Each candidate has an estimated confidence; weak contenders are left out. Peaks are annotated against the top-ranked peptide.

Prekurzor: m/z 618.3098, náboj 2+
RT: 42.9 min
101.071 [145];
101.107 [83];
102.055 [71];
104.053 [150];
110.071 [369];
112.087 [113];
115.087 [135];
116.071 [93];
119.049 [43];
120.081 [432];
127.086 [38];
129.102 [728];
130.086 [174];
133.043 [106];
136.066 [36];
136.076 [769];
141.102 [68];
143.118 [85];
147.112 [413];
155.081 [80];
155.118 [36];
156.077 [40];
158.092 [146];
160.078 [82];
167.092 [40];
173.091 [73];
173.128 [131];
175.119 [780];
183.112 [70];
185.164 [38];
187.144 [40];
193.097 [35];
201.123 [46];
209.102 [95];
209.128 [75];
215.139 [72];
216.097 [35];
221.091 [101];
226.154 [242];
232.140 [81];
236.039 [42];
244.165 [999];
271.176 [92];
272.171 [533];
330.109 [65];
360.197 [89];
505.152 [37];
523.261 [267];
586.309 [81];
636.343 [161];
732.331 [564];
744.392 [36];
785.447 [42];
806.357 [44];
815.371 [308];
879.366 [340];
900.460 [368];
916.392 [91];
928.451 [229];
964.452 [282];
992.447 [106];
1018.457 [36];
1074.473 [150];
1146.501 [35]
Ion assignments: y1 +K = 147.112; y2 +P = 244.165; b6 = 732.331; b7 +M(ox) = 879.366; b8 +I = 992.447; y1-H2O = 129.102; y1-NH3 = 130.086; y2-H2O = 226.154; b7-CH4SO = 815.371; b8-CH4SO = 928.451; a8 = 964.452; precursor-CH4SO²⁺ = 586.309; imm. K = 101.107; imm. M = 104.053; imm. R-NH3 = 112.087
Ranking: {"MTLRDDM(ox)IPK": "fairly confident, 90%"}
Modified residues: oxidation on M7 | Calculated monoisotopic mass: 1234.6050 Da | Share of listed intensity explained: 42% | Cleavages seen: 4 of 9 | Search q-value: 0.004 | From protein: Bactericidal permeability-increasing protein (BPI, P17213) | Species: Homo sapiens | Stretches of unproven order: M1-D6

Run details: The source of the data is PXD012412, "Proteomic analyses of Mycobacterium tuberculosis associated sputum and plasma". Organisms in this study: Mycobacterium tuberculosis and Homo sapiens. Sample details: extract: FASP tryptic digest. The digestion used trypsin. Instrument: Q Exactive; fragmentation: HCD.